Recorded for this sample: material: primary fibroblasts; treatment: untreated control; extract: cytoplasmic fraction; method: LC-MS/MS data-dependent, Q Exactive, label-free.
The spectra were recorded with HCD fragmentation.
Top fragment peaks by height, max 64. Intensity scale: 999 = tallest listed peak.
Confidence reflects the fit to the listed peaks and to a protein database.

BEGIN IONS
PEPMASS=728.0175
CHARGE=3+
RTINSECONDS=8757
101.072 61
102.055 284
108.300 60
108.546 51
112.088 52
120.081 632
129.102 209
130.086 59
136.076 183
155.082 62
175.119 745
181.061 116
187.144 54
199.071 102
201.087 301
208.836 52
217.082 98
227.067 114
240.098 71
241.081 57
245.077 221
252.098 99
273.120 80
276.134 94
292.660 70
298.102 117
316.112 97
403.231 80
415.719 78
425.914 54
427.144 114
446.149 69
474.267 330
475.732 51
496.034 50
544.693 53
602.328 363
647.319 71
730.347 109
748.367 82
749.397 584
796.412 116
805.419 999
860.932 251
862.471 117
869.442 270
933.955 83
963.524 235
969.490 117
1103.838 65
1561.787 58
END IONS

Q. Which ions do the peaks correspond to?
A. 805.419 -> y13²⁺ | 175.119 -> y1 | 120.081 -> imm. F | 749.397 -> y6 | 602.328 -> y5 | 474.267 -> y4 | 201.087 -> internal AE | 102.055 -> a1 | 869.442 -> y14²⁺ | 860.932 -> y14-NH3²⁺ | 963.524 -> y8 | 245.077 -> b2 | 136.076 -> imm. Y | 298.102 -> b3-H2O | 969.490 -> y16²⁺ | 862.471 -> y7 | 796.412 -> y13-H2O²⁺ | 227.067 -> b2-H2O | 427.144 -> b4-H2O | 217.082 -> a2 | 316.112 -> b3 | 276.134 -> internal FQ | 933.955 -> y15²⁺ | 748.367 -> y12-NH3²⁺ | 403.231 -> y3 | 273.120 -> y2-NH3 | 647.319 -> internal PTRYE | 292.660 -> y5-H2O²⁺ | 101.072 -> imm. Q | 112.088 -> imm. R-NH3

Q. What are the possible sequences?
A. Q[Deamidated]DAEQPTRYETLFQALDR
Estimated confidence: high, 99%

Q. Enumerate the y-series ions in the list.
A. y1, y3, y4, y5, y6, y7, y8, y13, y14, y15 and y16.

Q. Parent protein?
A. Mitochondrial adenyl nucleotide antiporter SLC25A24 (SLC25A24, Q6NUK1), residues 16 to 33.

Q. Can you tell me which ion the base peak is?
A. The peak at m/z 805.419 belongs to y13²⁺, i.e. the last 13 residues (PTRYETLFQALDR), charge 2+.